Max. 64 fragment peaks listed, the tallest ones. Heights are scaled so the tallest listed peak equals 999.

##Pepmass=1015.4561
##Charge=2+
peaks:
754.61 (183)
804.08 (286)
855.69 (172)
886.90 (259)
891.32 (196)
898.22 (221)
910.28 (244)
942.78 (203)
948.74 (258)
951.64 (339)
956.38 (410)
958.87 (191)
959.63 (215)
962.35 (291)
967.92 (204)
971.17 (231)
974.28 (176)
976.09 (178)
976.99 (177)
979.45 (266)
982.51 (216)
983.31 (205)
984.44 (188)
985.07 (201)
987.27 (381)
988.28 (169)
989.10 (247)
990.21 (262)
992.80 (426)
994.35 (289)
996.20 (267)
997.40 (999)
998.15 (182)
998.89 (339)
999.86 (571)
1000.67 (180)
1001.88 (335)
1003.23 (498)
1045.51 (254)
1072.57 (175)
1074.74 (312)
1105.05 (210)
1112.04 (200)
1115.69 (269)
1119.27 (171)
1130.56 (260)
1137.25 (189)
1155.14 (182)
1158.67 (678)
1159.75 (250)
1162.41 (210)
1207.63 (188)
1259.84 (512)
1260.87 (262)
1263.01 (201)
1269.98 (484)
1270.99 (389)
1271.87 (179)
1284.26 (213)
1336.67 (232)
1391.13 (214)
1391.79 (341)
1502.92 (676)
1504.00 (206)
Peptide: VLESVDQTSDTTDYDWR
ID confidence: 99%
Also possible: -
Modified residues: none
Formula: C86H128N22O35
Precursor error: +3.2 ppm
Explained intensity: 23%
Cleavages seen: 6 of 16
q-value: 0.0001
Protein: Uncharacterized protein (SELMODRAFT_445388, D8SI78)
Species: Selaginella moellendorffii
Precursor neutral mass: 2028.898 Da
Stretches of unproven order: V1-V5, D6-Q7, T11-D13, Y14-R17
Ions assigned: 956.38: y7, 1158.67: y9, 1259.84: y10, 1502.92: y12, 959.63: b9, 1074.74: b10, 1391.79: b13, 754.61: y5 or b7-NH3, 855.69: y6 or b8-NH3, 1159.75: y9 M+1, 1260.87: y10 M+1, 1504.00: y12 M+1

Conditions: Organism(s): Selaginella moellendorffii. Experimental condition: run type: fraction series; material: green tissue; extract: native protein extract, size exclusion chromatography; fraction: SEC fraction 26. Peptides were generated by digestion with trypsin. For these measurements the instrument was Orbitrap Fusion Lumos. Fragment tolerance: 0.5 m/z.